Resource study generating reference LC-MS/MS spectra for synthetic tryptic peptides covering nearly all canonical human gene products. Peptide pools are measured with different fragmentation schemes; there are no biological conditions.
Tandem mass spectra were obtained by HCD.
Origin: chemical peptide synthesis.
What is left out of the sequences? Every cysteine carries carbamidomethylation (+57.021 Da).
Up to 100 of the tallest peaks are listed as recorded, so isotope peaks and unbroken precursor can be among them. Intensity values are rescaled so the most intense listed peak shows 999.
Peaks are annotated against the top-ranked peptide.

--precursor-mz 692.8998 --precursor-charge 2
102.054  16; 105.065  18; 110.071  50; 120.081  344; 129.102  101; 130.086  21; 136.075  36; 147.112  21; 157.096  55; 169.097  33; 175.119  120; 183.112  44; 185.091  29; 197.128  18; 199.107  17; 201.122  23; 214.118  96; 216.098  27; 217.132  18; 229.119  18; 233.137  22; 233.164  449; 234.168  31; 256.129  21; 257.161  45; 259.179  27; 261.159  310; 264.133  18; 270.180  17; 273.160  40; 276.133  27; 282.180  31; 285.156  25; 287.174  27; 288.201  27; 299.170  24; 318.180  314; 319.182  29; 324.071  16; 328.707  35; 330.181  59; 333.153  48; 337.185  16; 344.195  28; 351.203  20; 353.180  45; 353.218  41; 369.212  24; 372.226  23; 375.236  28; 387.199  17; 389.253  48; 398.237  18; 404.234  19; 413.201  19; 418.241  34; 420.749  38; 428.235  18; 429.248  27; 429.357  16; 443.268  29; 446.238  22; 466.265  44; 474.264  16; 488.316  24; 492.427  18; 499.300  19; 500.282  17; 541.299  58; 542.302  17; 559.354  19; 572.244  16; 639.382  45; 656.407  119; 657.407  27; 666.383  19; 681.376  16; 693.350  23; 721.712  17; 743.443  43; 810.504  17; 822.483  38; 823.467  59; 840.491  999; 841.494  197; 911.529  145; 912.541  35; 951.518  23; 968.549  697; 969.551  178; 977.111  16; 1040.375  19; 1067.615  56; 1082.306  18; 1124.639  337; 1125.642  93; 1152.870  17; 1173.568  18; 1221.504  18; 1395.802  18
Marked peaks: [(175.119, "y1 +R"), (288.201, "y2 +L"), (375.236, "y3 +S"), (488.316, "y4 +I"), (559.354, "y5 +A"), (656.407, "y6 +P"), (743.443, "y7 +S"), (372.226, "y7²⁺"), (840.491, "y8 +P"), (420.749, "y8²⁺"), (911.529, "y9 +A"), (968.549, "y10 +G"), (1067.615, "y11 +V"), (1124.639, "y12 +G"), (261.159, "b2 +FL"), (318.180, "b3 +G"), (639.382, "y6-NH3"), (822.483, "y8-H2O"), (823.467, "y8-NH3"), (951.518, "y10-NH3"), (233.164, "a2"), (129.102, "internal GV-CO"), (157.096, "internal GV"), (169.097, "internal AP"), (183.112, "internal IS-H2O"), (185.091, "internal PS"), (201.122, "internal IS"), (214.118, "internal GVG"), (256.129, "internal APS"), (270.180, "internal LGV"), (282.180, "internal PAI"), (285.156, "internal GVGA"), (353.180, "internal APSP"), (369.212, "internal SPAI"), (466.265, "internal PSPAI"), (120.081, "Imm-F"), (234.168, "a2 M+1"), (319.182, "b3 M+1"), (657.407, "y6 M+1"), (841.494, "y8 M+1"), (969.551, "y10 M+1"), (1125.642, "y12 M+1")]
Suggested sequence: FLGVGAPSPAISLR
Probability correct: 0.99
Formula: C64H105N17O17
Calculated monoisotopic mass: 1383.7874 Da
Precursor mass error: -1.7 ppm
Neutral mass: 1383.785 Da
Stretches of unproven order: F1-L2